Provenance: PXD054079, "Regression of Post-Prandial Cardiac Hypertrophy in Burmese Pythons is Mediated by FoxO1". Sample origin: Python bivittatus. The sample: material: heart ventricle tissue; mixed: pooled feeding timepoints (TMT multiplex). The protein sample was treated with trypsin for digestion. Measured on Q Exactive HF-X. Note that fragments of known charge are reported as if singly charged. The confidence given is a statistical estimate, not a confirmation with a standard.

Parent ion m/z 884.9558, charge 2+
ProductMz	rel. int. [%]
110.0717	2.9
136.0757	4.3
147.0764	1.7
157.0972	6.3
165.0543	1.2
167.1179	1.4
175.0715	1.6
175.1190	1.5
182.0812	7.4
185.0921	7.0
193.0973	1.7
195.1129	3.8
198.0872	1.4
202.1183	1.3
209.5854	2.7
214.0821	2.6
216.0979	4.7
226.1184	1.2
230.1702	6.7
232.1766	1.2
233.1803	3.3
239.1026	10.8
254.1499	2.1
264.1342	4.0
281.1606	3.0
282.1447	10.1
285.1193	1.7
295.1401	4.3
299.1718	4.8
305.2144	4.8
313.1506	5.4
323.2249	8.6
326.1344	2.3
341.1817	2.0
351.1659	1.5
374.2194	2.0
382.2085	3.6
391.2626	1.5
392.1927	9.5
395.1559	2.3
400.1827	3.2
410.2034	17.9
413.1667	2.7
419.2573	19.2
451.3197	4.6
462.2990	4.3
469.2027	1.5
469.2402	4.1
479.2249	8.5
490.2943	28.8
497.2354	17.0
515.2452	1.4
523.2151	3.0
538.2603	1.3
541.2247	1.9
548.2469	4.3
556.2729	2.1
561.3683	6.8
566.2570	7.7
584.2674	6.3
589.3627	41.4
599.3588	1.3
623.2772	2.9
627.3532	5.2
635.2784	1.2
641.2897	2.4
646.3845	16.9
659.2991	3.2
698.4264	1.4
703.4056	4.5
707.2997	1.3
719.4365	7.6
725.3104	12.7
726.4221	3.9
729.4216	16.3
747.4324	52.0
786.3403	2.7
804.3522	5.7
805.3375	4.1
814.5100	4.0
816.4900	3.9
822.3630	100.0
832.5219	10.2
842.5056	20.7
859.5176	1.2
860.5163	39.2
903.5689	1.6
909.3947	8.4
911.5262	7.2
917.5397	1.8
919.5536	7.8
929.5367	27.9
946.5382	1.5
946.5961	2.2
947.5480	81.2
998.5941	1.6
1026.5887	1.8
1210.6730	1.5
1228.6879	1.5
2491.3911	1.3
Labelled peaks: y1 +Y (182.0812) | y2 +G (239.1026) | y3 +S (326.1344) | y4 +S (413.1667) | y5 +Q (541.2247) | y7 +PS (725.3104) | y8 +P (822.3630) | y9 +S (909.3947) | b1 +[TMTpro]-N (419.2573) | b2 +A (490.2943) | b3 +V (589.3627) | b4 +G (646.3845) | b5 +T (747.4324) | b6 +I (860.5163) | b7 +S (947.5480) | b10 +PPS (1228.6879) | y4-H2O (395.1559) | y5-H2O (523.2151) | y7-H2O (707.2997) | y8-H2O (804.3522) | y8-NH3 (805.3375) | b5-H2O (729.4216) | b6-H2O (842.5056) | b7-H2O (929.5367) | b8-H2O (1026.5887) | b10-H2O (1210.6730) | a1 (391.2626) | a2 (462.2990) | a3 (561.3683) | a5 (719.4365) | a6 (832.5219) | a7 (919.5536) | int SS-CO (147.0764) | int VG (157.0972) | int PP-CO (167.1179) | int SS (175.0715) | int SP (185.0921) | int PP (195.1129) | int SQ-H2O (198.0872) | int SQ (216.0979) | int SPP-H2O (264.1342) | int SPP (282.1447) | int PSQ-H2O (295.1401) | int PSQ (313.1506) | int PSQS (400.1827) | int PPSQ (410.2034) | int PPSQS (497.2354) | int PPSQSS (584.2674) | Y immonium (136.0757) | tag ion (305.2144)
Top hit: [TMTpro]-NAVGTISPPSQSSGY, 0.99
Error: +0.4 ppm
Intensity explained: 81%
Cleavages seen: 13 of 14
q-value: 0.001
Precursor neutral mass: 1767.897 Da
Specificity: one end was not made by the enzyme
Stretches of unproven order: P9-S10